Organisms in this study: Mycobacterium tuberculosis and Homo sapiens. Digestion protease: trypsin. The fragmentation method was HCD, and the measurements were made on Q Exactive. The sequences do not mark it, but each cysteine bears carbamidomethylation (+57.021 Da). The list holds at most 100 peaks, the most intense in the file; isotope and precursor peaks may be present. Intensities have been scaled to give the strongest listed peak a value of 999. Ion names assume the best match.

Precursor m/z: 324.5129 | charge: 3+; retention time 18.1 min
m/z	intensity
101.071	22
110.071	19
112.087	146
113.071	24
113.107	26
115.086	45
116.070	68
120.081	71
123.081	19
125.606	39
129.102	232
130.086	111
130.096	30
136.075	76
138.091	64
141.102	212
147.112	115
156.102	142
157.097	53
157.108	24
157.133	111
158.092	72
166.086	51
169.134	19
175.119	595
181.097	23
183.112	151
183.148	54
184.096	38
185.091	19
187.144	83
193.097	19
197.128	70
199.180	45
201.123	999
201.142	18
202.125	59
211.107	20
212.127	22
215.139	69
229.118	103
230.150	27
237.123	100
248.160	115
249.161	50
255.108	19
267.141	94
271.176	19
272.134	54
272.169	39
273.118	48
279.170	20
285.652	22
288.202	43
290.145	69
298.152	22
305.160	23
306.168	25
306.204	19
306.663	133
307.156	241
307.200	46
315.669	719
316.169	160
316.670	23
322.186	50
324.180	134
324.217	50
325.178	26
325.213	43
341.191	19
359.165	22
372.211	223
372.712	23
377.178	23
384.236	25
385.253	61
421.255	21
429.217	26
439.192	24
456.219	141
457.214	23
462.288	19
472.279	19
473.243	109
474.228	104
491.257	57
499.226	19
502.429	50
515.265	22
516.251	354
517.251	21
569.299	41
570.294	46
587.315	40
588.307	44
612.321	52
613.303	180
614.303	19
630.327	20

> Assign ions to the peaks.
y1 +R 175.119
y2 +D 290.145
y4^2 +SR 267.141
y5 +P 630.327
y5^2 315.669
y6^2 +L 372.211
b2 +DL 229.118
y1-18 157.108
y1-17 158.092
y2-18 272.134
y2-17 273.118
y3-17 429.217
y4-18 515.265
y4-17 516.251
y5-18 612.321
y5-17 613.303
y5-18^2 306.663
y5-17^2 307.156
b2-18 211.107
a2 201.123
PS-28 internal 157.097
PS internal 185.091
PSR internal 341.191
SRD internal 359.165
PSRD internal 456.219
Imm-R-17 112.087
a2 iso1 202.125
y5^2 iso1 316.169
y5^2 iso2 316.670
y6^2 iso1 372.712
y4-17 iso1 517.251
y5-17 iso1 614.303

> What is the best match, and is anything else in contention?
DLLPSRDR
Probability: 0.99
Could also be: none

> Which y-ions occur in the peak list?
y1, y2, y4, y5 and y6.

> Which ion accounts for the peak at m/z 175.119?
The ion at m/z 175.119 is y1, corresponding to the last residue (R), charge 1+.

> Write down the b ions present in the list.
b2.

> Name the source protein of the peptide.
Fibrinogen alpha chain (FGA, P02671, Homo sapiens), residues 211 to 218.